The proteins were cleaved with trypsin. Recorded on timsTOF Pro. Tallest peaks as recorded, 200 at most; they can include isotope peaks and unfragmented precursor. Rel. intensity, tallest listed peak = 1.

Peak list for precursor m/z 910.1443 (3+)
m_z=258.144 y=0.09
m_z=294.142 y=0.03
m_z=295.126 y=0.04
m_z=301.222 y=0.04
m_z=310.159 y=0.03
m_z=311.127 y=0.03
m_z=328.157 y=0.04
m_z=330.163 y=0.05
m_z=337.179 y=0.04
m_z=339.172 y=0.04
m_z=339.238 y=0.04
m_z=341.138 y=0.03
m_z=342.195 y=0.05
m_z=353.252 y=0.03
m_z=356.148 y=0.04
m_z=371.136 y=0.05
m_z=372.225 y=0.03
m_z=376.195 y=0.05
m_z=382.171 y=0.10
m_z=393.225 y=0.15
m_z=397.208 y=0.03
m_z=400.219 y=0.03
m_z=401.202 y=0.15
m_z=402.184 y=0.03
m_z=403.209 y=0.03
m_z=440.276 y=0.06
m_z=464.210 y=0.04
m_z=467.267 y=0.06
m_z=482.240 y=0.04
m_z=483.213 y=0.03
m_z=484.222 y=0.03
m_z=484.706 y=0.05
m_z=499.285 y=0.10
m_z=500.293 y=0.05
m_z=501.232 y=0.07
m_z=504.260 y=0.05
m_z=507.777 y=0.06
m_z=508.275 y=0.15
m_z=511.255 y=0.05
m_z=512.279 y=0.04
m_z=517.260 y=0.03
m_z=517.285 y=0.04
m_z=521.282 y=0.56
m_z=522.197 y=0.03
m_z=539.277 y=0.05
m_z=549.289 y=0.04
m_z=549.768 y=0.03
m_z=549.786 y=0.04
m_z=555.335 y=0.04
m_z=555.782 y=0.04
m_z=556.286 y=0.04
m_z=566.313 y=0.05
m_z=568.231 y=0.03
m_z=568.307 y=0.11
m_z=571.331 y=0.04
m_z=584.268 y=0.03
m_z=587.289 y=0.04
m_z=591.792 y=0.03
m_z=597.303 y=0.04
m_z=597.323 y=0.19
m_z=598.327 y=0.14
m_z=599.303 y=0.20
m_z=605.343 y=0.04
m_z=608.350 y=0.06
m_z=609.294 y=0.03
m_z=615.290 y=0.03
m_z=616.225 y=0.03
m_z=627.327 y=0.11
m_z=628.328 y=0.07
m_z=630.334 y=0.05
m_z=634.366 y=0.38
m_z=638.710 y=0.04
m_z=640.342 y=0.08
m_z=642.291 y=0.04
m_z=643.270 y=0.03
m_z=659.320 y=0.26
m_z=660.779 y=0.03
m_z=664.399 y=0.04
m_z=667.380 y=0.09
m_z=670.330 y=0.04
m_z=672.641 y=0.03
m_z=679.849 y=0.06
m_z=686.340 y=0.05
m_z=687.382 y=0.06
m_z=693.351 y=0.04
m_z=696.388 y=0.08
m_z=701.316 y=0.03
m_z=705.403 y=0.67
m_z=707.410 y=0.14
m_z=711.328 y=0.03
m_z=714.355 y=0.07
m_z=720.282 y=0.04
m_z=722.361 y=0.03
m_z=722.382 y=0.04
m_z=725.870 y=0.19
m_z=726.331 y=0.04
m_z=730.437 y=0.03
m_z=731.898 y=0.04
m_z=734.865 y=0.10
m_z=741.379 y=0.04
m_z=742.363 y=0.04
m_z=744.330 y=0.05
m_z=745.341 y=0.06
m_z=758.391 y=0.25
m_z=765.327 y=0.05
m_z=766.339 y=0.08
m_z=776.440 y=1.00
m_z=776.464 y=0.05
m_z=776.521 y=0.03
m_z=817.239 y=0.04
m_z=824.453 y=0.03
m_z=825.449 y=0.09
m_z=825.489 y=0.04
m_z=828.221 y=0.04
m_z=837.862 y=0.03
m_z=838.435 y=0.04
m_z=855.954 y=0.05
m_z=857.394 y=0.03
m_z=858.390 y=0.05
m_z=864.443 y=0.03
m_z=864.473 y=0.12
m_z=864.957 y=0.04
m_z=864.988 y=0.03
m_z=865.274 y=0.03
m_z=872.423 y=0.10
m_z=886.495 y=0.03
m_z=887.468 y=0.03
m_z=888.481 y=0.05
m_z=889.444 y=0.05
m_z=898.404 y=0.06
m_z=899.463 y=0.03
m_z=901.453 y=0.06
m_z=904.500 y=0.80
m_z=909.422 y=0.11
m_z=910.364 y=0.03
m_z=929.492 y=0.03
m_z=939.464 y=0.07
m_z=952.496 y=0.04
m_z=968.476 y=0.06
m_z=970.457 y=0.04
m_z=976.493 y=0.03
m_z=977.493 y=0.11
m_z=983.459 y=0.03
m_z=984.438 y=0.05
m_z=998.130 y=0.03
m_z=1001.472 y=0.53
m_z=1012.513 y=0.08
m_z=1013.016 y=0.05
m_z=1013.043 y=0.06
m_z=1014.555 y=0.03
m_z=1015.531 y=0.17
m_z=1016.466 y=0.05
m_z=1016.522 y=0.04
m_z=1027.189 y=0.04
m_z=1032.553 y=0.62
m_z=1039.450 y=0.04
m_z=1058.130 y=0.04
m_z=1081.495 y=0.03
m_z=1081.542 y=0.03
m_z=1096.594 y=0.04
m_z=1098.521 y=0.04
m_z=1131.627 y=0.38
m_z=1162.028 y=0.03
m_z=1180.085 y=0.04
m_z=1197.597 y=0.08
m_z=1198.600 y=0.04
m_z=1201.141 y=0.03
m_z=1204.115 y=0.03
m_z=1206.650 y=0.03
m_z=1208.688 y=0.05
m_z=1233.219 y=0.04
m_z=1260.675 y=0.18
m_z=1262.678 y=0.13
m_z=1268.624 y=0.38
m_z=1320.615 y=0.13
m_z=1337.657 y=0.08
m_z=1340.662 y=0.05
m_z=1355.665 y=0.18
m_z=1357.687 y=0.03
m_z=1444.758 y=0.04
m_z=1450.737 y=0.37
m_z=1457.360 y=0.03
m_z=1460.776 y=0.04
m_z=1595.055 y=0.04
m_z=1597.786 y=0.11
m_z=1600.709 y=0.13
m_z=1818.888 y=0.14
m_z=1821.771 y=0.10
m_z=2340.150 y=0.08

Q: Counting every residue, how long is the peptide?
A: The peptide is 25 residues long.

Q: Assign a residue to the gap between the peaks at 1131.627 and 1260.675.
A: A difference of 129.048 is observed; it matches glutamate (E), residue mass 129.043.

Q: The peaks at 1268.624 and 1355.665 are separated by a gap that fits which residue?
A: The gap is 87.041, which matches serine (S), residue mass 87.032.

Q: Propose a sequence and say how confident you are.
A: {"SAVIQC[+57.0215]VNEPVASLEVQQAAIQAFR": "99%"}

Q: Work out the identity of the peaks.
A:
- 776.440: y7
- 904.500: y8
- 705.403: y6
- 1032.553: y9
- 521.282: y4
- 1001.472: b9
- 634.366: y5
- 1131.627: y10
- 1268.624: b12
- 1450.737: b14-H2O
- 659.320: b6
- 758.391: b7
- 597.323: internal PVASLE
- 1355.665: b13
- 1260.675: y11
- 1015.531: y9-NH3
- 401.202: internal ASLE
- 508.275: y9-NH3++
- 393.225: y3
- 598.327: internal PVASLE 13C
- 864.473: y16++
- 1597.786: b15
- 977.493: y18-NH3++
- 872.423: b8
- 499.285: b5
- 258.144: b3
- 1197.597: b11
- 2340.150: y21-H2O
- 1337.657: b13-H2O
- 687.382: y12++
- 500.293: b5 13C
- 984.438: b9-NH3
- 504.260: y4-NH3
- 855.954: y16-NH3++
- 566.313: y10++
- 330.163: internal SLE
- 376.195: y3-NH3
- 722.382: y13-NH3++
- 1098.521: b10
- 1198.600: b11 13C
- 1460.776: y13
- 642.291: b6-NH3
- 887.468: y8-NH3
- 983.459: b9-H2O
- 1081.495: b10-NH3
- 397.208: internal EPVA

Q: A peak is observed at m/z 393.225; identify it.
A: What appears at m/z 393.225 is y3, namely the last 3 residues (AFR), charge 1+.

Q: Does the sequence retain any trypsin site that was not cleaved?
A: None were missed.

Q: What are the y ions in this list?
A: y3, y4, y5, y6, y7, y8, y9, y10, y11, y12, y13 and y16.